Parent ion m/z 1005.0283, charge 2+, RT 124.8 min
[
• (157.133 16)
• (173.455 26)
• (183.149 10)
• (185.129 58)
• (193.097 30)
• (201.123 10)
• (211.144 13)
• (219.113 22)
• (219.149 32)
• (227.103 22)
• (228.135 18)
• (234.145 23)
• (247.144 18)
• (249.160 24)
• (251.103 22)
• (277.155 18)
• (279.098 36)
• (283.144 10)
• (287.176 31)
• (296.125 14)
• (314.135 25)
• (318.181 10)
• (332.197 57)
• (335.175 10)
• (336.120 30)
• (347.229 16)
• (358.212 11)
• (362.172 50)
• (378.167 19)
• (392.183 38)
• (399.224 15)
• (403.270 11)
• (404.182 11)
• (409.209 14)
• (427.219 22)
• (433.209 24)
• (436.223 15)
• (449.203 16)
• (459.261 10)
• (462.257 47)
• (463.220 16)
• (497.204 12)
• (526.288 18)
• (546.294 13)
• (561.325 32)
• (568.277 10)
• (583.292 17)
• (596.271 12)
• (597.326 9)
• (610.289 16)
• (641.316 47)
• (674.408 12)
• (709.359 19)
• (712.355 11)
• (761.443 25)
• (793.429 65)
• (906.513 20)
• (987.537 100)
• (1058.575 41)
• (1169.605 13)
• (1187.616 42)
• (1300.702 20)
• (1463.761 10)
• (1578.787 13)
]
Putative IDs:
1. IAFVDYIEAPESLVDLSK (0.99)
Molecular formula: C93H145N19O30
Error: +0.8 ppm
Matched intensity: 55%
Backbone bonds with an ion: 14 of 17
From protein: Transcriptional regulator, Fis family (HMPREF0397_0406, D5RB21)
Location: 93-110
Measured neutral mass: 2008.042 Da
Order not shown by the fragments: I1-A2, P10-E11, S17-K18
Peak labels:
- 987.537: y9
- 185.129: b2
- 332.197: b3
- 362.172: FVD internal
- 641.316: PESLVD internal
- 462.257: y4
- 1187.616: y11
- 1058.575: y10
- 392.183: DYI internal
- 561.325: y5
- 761.443: y7
- 314.135: PES internal
- 433.209: AFVD internal
- 234.145: y2
- 427.219: PESL internal
- 1300.702: y12
- 709.359: b6
- 378.167: VDY internal
- 526.288: PESLV internal
- 347.229: y3
- 157.133: a2
- 296.125: PES-H2O internal
- 546.294: b5
- 1169.605: y11-H2O
- 1578.787: y14
- 674.408: y6
- 318.181: AFV internal
- 1463.761: y13

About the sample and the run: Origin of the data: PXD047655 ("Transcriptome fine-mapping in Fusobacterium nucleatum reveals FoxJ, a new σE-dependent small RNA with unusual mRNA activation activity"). Sample origin: Fusobacterium nucleatum subsp. nucleatum ATCC 23726. The sample: strain: ATCC 23726; material: cells; genome: NZ_CP028109.1. The proteins underwent trypsin digestion. Precursors were fragmented using HCD; instrument: Orbitrap Fusion.